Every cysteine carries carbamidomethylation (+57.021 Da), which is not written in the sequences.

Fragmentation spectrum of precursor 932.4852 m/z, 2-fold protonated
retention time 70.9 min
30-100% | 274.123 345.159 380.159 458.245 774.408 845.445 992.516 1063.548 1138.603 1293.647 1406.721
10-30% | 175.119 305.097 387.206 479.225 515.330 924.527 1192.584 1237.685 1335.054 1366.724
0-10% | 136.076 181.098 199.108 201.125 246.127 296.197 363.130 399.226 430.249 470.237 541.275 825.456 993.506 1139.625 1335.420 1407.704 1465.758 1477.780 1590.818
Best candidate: ICLAITEAFAGSDVAGLR - 99%
Modifications: only the fixed ones; Calculated monoisotopic mass: 1862.9560 Da; Error: -0.1 ppm; Intensity explained: 65%; Bonds covered: 11 of 17; Species: Sordaria macrospora; Observed mass: 1862.956 Da
Marked peaks:
1293.647	y13
274.123	b2
345.159	int CLA
992.516	y10
458.245	b4
1406.721	y14
774.408	y8
1063.548	y11
845.445	y9
387.206	b3
515.330	y5
1192.584	y12
175.119	y1
1590.818	y16
1477.780	y15
430.249	a4
246.127	a2

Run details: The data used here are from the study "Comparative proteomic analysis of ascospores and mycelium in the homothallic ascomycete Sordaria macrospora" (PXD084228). Sample species: Sordaria macrospora. Sample conditions: genotype: wild type; medium: SWG medium. Peptides were produced with trypsin as the protease. Peptides were fragmented with HCD and the spectra were recorded on Q Exactive HF.